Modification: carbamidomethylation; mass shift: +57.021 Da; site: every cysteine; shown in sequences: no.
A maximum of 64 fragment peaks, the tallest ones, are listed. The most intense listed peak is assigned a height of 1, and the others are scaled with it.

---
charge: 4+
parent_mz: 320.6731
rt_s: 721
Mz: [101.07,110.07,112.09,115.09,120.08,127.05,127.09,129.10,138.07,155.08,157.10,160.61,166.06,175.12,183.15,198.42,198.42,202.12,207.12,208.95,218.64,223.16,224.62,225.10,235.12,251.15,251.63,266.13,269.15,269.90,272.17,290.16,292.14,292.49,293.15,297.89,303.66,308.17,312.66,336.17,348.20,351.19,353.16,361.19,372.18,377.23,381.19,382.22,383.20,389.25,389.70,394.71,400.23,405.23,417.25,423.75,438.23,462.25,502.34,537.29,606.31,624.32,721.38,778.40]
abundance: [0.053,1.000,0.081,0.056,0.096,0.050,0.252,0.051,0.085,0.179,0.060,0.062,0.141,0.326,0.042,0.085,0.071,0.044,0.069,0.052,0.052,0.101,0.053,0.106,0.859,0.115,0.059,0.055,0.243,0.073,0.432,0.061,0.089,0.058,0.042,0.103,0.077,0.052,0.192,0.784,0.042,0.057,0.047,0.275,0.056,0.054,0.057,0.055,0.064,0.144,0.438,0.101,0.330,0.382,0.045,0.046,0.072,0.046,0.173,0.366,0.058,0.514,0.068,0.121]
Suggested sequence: PHLGPGPSHQPR, probability 0.99
Mods: none
Mass error: +4.0 ppm
Matched intensity: 71%
Taxon: Homo sapiens
Precursor neutral mass: 1278.663 Da
Residues the ladder does not order: P1-H2
Fragment matches:
| m/z | ion |
|---|---|
| 101.07 | imm. Q |
| 110.07 | imm. H |
| 112.09 | imm. R-NH3 |
| 127.09 | int. GP-CO |
| 155.08 | int. GP |
| 175.12 | y1 |
| 207.12 | a2 |
| 223.16 | int. HL-CO |
| 225.10 | int. SH |
| 235.12 | b2 |
| 251.15 | int. HL |
| 266.13 | int. HQ |
| 269.15 | y4++ |
| 272.17 | y2 |
| 292.49 | y8+++ |
| 303.66 | y5-H2O++ |
| 308.17 | int. HLG |
| 312.66 | y5++ |
| 348.20 | b3 |
| 353.16 | int. SHQ |
| 361.19 | y6++ |
| 377.23 | a4 |
| 381.19 | y7-NH3++ |
| 382.22 | y3-H2O |
| 383.20 | y3-NH3 |
| 389.70 | y7++ |
| 400.23 | y3 |
| 405.23 | b4 |
| 438.23 | y8++ |
| 537.29 | y4 |
| 606.31 | y5-H2O |
| 624.32 | y5 |
| 721.38 | y6 |
| 778.40 | y7 |

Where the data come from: The sample is from Homo sapiens. Digestion: trypsin. Fragmentation = HCD.